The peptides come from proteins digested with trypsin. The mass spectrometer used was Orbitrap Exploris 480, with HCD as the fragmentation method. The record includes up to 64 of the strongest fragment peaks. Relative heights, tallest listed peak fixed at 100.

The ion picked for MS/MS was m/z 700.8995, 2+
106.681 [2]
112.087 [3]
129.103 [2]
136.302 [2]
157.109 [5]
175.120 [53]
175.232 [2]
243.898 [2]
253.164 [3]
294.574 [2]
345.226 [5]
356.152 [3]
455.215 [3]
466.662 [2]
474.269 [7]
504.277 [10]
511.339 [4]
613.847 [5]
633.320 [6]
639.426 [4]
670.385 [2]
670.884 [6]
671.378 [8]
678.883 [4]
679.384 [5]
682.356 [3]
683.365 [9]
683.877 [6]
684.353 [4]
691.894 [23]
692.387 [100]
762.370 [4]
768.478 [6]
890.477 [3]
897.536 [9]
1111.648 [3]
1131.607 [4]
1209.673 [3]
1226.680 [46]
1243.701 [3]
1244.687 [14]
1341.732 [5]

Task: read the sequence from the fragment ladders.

Taking the precursor at m/z 700.8995 with its charge of 2+, we get a neutral mass of 1399.784 Da.

y ions in order from the C-terminus, measured from water plus a proton (19.018):
y1 175.120: +156.102 = R
y 504.277: +329.157 = residues left unassigned
y 633.320: +129.043 = E
y 762.370: +129.050 = E
y 1131.607: +369.237 = residues left unassigned
y 1244.687: +113.080 = L/I
Beyond the last y ion, up to the whole peptide (MH+): 156.10 = R

b ladder, starting at 1.007 for a proton, read from the N-terminus:
b 511.339: +510.332 = residues left unassigned
b 639.426: +128.087 = K
b 768.478: +129.052 = E
b 1111.648: +343.170 = residues left unassigned
b 1226.680: +115.032 = D
Subtracting water and the last b ion from MH+: 156.10 = R

From b 511.339, y 1131.607 and the neutral mass: 241.15 = possibly L/I + Q
From b 1111.648, y 504.277 and the neutral mass: 214.13 = possibly L/I + T

Partial sequence: RL<gap 241.15>KEE<gap 214.13>DR. I and L are not distinguished.

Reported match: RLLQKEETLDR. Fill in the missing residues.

241.15: LQ, 241.143 by calculation
214.13: TL, 214.132 by calculation
Its calculated mass is 1399.778 Da, and the precursor gives 1399.784.

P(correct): 0.99
Peak identities:
692.387 prec-NH3++
175.120 y1
1226.680 b10
691.894 prec-H2O++
1244.687 y10
504.277 y4
768.478 b6
633.320 y5
157.109 y1-H2O
613.847 b10++
511.339 b4
1131.607 y9
639.426 b5
762.370 y6
112.087 Imm-R-NH3
1111.648 b9
253.164 b2-NH3